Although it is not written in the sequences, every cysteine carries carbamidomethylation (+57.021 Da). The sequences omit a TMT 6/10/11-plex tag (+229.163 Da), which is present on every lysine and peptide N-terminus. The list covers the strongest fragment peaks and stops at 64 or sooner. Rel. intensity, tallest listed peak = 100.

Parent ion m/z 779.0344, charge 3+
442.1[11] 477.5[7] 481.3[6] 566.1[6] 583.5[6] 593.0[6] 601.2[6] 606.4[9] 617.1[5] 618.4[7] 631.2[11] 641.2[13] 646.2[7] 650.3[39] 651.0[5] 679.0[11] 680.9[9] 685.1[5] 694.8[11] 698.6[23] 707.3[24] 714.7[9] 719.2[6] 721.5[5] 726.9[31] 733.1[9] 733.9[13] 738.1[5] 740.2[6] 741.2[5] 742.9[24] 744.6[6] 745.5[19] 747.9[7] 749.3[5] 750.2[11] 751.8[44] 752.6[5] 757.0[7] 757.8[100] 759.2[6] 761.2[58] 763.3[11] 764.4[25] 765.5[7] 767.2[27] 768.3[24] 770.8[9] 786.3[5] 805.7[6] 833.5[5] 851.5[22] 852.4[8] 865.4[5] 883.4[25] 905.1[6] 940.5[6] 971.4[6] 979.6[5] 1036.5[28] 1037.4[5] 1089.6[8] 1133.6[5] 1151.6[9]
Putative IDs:
1) ANSEHN[Deamidated]GPM[Oxidation]DGQSGTETK (confidence 0.95)
Calculated monoisotopic mass: 2334.0800 Da; Error: +0.6 ppm; Explained intensity: 36%; Bond coverage: 10 of 17; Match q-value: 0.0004; Source protein: Heat shock 70 kDa protein 4L (HSPA4L, O95757); Protein's organism: Homo sapiens; Order taken from the database: A1-E4, H5-N6, P8-M9, E16-K18
What each peak is: {"442.1": "b6++", "593.0": "b9++", "606.4": "y3", "631.2": "b4", "679.0": "b11++ or y17+++", "698.6": "y11++", "707.3": "y4", "726.9": "y12++", "733.9": "b12-H2O++", "742.9": "b12++", "764.4": "y5", "765.5": "y5 iso1", "786.3": "b13++", "833.5": "y6-H2O", "851.5": "y6", "852.4": "y6 iso1", "883.4": "b6", "940.5": "b7", "979.6": "y7", "1036.5": "y8", "1133.6": "y9-H2O", "1151.6": "y9"}

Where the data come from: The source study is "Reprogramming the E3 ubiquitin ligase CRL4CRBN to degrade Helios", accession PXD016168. Organism(s): Homo sapiens. Sample details: run type: fraction series; strain: Jurkat; material: cells; health: T-cell acute lymphoblastic leukemia cell line; time: 4 hours; tmt channels: vehicle (DMSO) x3, ALV1 1 µM, ALV2 1 µM; fraction: 4. Proteolytic enzyme: trypsin. Note that the data were acquired on Orbitrap Fusion Lumos with CID fragmentation. Fragments were measured at unit resolution, so match them within 0.5 m/z.